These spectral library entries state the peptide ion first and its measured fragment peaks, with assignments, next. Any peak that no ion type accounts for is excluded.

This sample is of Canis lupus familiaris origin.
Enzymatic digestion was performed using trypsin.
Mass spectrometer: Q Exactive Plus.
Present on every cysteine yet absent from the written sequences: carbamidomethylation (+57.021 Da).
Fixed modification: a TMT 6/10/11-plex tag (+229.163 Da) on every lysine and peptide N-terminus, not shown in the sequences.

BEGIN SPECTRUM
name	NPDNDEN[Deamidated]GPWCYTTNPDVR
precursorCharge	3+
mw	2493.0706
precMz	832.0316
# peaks
	102.055 / 7 "imm E"
	133.043 / 14 "imm C(cam)"
	136.076 / 25 "imm Y"
	155.081 / 6 "internal GP"
	158.092 / 5 "y1-NH3"
	159.091 / 14 "imm W"
	175.119 / 32 "y1"
	185.091 / 6 "internal PD-CO"
	213.087 / 7 "internal PD"
	230.170 / 59 "whole tag"
	256.144 / 36 "internal PW-CO"
	274.187 / 100 "y2"
	284.139 / 16 "internal PW"
	316.218 / 8 "a1"
	344.213 / 49 "b1"
	444.168 / 10 "internal PWC"
	469.241 / 8 "y4-NH3"
	486.267 / 28 "y4"
	556.292 / 17 "b3"
	600.304 / 12 "y5"
	670.335 / 10 "b4"
	701.356 / 21 "y6"
	785.359 / 28 "b5"
	802.403 / 30 "y7"
	886.403 / 6 "a6"
	914.401 / 25 "b6"
	965.466 / 34 "y8"
	1029.430 / 19 "b7"
	1058.464 / 8 "a8"
	1068.432 / 7 "b8-H2O"
	1086.449 / 50 "b8"
	1125.498 / 27 "y9"
	1311.574 / 8 "y10"
END SPECTRUM
Assignment confidence: confident